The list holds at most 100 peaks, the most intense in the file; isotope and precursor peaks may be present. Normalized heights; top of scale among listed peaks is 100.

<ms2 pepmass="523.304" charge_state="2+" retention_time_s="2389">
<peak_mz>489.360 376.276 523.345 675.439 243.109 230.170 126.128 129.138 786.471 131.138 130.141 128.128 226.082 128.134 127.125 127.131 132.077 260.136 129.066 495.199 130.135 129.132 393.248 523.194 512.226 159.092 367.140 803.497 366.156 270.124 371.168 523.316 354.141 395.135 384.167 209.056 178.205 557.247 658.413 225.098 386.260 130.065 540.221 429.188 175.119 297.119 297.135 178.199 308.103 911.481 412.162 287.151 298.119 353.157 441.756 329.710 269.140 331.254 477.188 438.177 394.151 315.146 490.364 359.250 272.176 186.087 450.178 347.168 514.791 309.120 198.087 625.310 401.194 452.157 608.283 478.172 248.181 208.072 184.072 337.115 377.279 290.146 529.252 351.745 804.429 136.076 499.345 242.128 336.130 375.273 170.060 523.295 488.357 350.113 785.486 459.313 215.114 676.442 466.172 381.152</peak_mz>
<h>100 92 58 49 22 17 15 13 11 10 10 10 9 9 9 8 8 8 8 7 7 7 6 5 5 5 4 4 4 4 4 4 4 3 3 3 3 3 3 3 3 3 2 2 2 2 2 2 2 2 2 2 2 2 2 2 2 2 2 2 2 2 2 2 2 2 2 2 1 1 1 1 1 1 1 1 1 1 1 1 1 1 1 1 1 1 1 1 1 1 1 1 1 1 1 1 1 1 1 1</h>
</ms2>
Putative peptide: GANQWIK[TMT6plex]
Confidence in the match: fairly confident
PTMs: a TMT 6/10/11-plex tag on K7
Share of listed intensity explained: 69%
Protein: Pyruvate dehydrogenase E1 component subunit alpha, somatic form, mitochondrial (Pdha1, P35486)
Protein's organism: Mus musculus
Measured neutral mass: 1044.593 Da
Order not fixed by the main ion series: G1-N3
Marked peaks:
126.128,reporter ion
127.125,reporter ion
127.131,reporter ion
128.128,reporter ion
128.134,reporter ion
129.132,reporter ion
129.138,reporter ion
130.135,reporter ion
130.141,reporter ion
131.138,reporter ion
159.092,W immonium
186.087,internal-AN
215.114,a3
225.098,b3-18
226.082,b3-17
230.170,intact tag
243.109,b3
287.151,internal-QW-28
315.146,internal-QW
353.157,b4-18
354.141,b4-17
359.250,y1-17
371.168,b4
376.276,y1
377.279,y1+i
429.188,internal-NQW
489.360,y2
490.364,y2+i
514.791,precursor-17^2
529.252,a5
540.221,b5-17
557.247,b5
658.413,y3-17
675.439,y3
676.442,y3+i
785.486,y4-18
786.471,y4-17
803.497,y4

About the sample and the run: The sample comes from Mus musculus. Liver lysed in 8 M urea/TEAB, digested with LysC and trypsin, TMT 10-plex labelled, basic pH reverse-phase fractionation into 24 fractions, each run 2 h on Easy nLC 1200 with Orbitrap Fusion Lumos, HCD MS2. The sample: run type: fraction series; material: liver; genotype: Hlcs floxed; time: 24 h fasted; tmt mix: eGFP-injected control and iCre-injected Hlcs liver knockout; fraction: 16. Protease used: trypsin. How were the spectra acquired? On Orbitrap Fusion Lumos, using HCD.